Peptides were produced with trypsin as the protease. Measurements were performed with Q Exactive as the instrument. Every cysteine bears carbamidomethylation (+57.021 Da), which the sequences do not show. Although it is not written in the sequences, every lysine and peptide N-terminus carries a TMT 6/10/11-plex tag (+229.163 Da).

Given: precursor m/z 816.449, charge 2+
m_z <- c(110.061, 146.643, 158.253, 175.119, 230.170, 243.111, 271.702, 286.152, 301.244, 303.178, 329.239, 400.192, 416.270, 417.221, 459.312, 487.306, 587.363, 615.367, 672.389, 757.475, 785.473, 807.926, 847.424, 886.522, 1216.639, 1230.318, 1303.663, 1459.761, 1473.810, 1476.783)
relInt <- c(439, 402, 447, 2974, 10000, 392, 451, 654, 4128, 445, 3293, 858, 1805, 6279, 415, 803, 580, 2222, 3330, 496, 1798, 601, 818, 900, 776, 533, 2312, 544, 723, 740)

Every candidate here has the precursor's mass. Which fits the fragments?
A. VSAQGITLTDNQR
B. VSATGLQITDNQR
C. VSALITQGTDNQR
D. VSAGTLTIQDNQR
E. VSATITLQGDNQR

A, namely VSAQGITLTDNQR.

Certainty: 99%
Assigned peaks: [(230.17, "whole tag"), (417.22, "y_3"), (301.24, "a_1"), (672.39, "b_5"), (329.24, "b_1"), (175.12, "y_1"), (1303.66, "y_12"), (615.37, "b_4"), (416.27, "b_2"), (785.47, "b_6"), (886.52, "b_7"), (400.19, "y_3-NH3"), (847.42, "y_7"), (487.31, "b_3"), (1216.64, "y_11"), (286.15, "y_2-NH3"), (757.48, "a_6"), (303.18, "y_2"), (459.31, "a_3"), (243.11, "internal NQ")]